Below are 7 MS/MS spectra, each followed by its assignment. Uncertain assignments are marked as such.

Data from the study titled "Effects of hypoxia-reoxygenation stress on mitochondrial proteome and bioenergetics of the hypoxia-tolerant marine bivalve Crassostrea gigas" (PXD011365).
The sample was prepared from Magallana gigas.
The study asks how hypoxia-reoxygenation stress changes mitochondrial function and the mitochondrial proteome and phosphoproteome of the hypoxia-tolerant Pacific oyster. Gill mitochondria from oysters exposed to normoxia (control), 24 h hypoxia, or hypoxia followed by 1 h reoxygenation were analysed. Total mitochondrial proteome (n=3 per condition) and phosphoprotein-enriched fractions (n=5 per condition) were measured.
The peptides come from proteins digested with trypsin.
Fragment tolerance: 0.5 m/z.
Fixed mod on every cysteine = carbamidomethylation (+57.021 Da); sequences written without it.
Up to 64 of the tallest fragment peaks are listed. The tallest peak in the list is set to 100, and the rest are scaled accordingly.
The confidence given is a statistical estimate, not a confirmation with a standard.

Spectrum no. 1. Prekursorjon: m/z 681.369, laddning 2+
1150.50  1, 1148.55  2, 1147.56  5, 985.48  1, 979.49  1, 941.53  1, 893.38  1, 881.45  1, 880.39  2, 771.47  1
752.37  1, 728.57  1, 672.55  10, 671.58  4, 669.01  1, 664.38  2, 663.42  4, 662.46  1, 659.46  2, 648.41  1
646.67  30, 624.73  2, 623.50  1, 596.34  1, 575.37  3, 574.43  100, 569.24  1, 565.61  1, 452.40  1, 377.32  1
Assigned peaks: 880.39 = y7; 1147.56 = y10 +PAV; 574.43 = y10^2; 624.73 = y11^2 +T; 985.48 = b9; 672.55 = precursor-H2O^2; 881.45 = y7+i; 1148.55 = y10+i
Hits:
  ITPAVQEFVTEK, probability 0.99
Mods: none
Bond coverage: 4 of 11
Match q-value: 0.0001
Protein: Dynein axonemal heavy chain 7 (CGI_10014961, K1QK11)
Protein's organism: Magallana gigas

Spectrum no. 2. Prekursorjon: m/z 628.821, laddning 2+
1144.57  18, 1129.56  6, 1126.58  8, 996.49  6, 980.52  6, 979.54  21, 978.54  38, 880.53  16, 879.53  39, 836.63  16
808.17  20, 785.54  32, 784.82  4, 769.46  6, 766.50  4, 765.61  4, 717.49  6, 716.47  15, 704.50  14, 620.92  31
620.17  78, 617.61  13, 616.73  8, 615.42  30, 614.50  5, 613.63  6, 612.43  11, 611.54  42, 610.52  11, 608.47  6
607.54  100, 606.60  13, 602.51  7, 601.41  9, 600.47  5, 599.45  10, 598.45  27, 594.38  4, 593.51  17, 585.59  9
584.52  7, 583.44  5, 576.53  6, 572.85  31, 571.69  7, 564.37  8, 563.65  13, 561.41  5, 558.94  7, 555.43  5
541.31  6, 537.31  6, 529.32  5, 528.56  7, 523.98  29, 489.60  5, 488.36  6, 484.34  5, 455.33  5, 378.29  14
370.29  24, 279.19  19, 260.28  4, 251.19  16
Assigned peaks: 488.36 = y4; 601.41 = y5 +L; 716.47 = y6 +D; 879.53 = y7 +Y; 978.54 = y8 +V; 563.65 = y9^2 +F; 279.19 = b2 +MF; 378.29 = b3 +V; 541.31 = b4 +Y; 769.46 = b6 +DL; 996.49 = b8 +NI; 583.44 = y5-H2O; 251.19 = a2; 620.17 = precursor-H2O^2; 717.49 = y6+i; 880.53 = y7+i
Hits:
  MFVYDLNINK, probability 0.99
Mods: none
Bond coverage: 7 of 9
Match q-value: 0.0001

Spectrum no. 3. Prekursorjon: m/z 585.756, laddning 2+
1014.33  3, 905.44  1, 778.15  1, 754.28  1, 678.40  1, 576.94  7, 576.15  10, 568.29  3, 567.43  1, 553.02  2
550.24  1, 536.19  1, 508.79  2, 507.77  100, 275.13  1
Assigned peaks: 1014.33 = y8; 507.77 = y8^2
Hits:
  GVPYDYDDAR, probability 0.60

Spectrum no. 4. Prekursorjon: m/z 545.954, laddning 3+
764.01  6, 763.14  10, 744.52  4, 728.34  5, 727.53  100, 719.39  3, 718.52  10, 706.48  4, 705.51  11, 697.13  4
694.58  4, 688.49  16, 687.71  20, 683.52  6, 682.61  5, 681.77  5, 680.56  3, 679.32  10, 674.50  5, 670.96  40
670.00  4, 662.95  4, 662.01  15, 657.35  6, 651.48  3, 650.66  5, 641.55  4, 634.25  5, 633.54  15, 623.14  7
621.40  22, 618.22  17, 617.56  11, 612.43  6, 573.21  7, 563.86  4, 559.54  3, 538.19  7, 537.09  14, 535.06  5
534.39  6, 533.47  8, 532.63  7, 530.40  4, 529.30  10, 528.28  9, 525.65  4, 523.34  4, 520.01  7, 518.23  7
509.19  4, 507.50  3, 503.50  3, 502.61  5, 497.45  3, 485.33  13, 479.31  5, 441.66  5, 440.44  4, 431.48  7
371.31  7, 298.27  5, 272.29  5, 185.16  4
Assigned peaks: 371.31 = y3 +VPR; 662.01 = y12^2; 705.51 = y13^2 +S; 633.54 = b12^2
Hits:
  LISFGSNVDANFVPR, probability 0.90
Mods: none
Bond coverage: 3 of 14
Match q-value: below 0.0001

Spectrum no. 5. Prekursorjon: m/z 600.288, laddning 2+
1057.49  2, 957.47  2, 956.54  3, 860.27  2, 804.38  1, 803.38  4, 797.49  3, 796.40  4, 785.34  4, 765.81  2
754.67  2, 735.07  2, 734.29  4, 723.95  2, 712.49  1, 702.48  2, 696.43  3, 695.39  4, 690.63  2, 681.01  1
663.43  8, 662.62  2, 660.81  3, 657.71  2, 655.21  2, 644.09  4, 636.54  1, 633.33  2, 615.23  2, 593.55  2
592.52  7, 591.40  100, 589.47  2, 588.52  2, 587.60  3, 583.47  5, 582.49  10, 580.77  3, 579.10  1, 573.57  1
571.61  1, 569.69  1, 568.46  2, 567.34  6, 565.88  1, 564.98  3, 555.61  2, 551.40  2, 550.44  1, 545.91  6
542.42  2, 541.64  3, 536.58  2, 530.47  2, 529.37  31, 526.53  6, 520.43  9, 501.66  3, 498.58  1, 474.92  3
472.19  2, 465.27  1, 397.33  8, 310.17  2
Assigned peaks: 397.33 = y3 +SYK; 567.34 = y5 +GL; 695.39 = y6 +Q; 796.40 = y7 +T; 956.54 = y8 +C; 529.37 = y9^2 +T; 564.98 = y10^2 +A; 803.38 = b8; 520.43 = y9-H2O^2; 615.23 = b6-H2O; 785.34 = b8-H2O; 591.40 = precursor-H2O^2; 568.46 = y5+i; 797.49 = y7+i; 804.38 = b8+i; 957.47 = y8+i
Hits:
  AATCTQGLSYK, probability 0.99
Mods: only the fixed ones
Bond coverage: 7 of 10
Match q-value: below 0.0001

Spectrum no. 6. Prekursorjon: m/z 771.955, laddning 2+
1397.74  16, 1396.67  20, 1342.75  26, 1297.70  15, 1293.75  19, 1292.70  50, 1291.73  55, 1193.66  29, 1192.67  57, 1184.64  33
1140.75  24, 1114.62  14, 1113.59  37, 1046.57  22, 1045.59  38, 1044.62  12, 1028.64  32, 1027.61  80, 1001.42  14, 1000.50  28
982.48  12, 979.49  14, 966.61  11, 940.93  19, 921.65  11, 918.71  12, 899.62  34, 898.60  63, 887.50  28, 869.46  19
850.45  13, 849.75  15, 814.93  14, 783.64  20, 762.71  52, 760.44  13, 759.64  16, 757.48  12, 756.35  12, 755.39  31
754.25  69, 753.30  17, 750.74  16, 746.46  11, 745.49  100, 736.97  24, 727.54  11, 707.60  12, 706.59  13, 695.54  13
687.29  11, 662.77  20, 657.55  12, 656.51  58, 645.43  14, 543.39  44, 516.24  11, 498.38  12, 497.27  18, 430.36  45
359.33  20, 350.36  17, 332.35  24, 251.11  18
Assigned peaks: 359.33 = y3 +LVK; 430.36 = y4 +A; 543.39 = y5 +L; 656.51 = y6 +I; 898.60 = y8 +EL; 1027.61 = y9 +E; 1140.75 = y10 +L; 1342.75 = y12 +SD; 516.24 = b5; 645.43 = b6 +E; 887.50 = b8 +EL; 1000.50 = b9 +I; 1113.59 = b10 +L; 1184.64 = b11 +A; 1297.70 = b12 +L; 1396.67 = b13 +V; 869.46 = b8-H2O; 982.48 = b9-H2O; 762.71 = precursor-H2O^2; 657.55 = y6+i; 899.62 = y8+i; 1001.42 = b9+i; 1028.64 = y9+i; 1114.62 = b10+i; 1397.74 = b13+i
Hits:
  LSSDLEELILALVK, probability 0.99
Mods: none
Bond coverage: 10 of 13
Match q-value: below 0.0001
Protein: Annexin (A0A8W8MZ77)
Protein's organism: Magallana gigas

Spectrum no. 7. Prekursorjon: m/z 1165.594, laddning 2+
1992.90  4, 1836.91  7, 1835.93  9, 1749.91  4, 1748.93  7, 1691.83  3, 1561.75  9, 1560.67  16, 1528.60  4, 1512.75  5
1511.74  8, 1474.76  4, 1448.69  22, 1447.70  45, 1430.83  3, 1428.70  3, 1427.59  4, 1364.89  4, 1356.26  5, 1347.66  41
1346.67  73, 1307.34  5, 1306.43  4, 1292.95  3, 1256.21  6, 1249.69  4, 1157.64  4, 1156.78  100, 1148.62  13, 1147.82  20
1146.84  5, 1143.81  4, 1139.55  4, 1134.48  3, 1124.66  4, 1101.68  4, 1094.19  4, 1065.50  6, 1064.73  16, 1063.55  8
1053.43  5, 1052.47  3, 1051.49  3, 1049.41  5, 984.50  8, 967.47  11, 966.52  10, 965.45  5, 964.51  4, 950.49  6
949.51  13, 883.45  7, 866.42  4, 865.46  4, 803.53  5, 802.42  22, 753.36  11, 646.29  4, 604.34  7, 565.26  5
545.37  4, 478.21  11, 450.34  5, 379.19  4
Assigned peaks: 802.42 = y7; 949.51 = y8 +F; 1346.67 = y11 +PWN; 1447.70 = y12 +T; 1560.67 = y13 +I; 1691.83 = y14 +M; 1748.93 = y15 +G; 1835.93 = y16 +S; 1101.68 = y20^2; 883.45 = b9; 984.50 = b10 +T; 379.19 = b4-NH3; 478.21 = b5-NH3; 565.26 = b6-NH3; 753.36 = b8-NH3; 865.46 = b9-H2O; 966.52 = b10-H2O; 967.47 = b10-NH3; 1511.74 = b14-NH3; 1156.78 = precursor-H2O^2; 803.53 = y7+i; 950.49 = y8+i; 1347.66 = y11+i; 1448.69 = y12+i; 1512.75 = b14-NH3+i; 1561.75 = y13+i; 1749.91 = y15+i; 1836.91 = y16+i
Hits:
  QPIGVSGMITPWNFPNAMITR, probability 0.99
Mods: none
Bond coverage: 9 of 20
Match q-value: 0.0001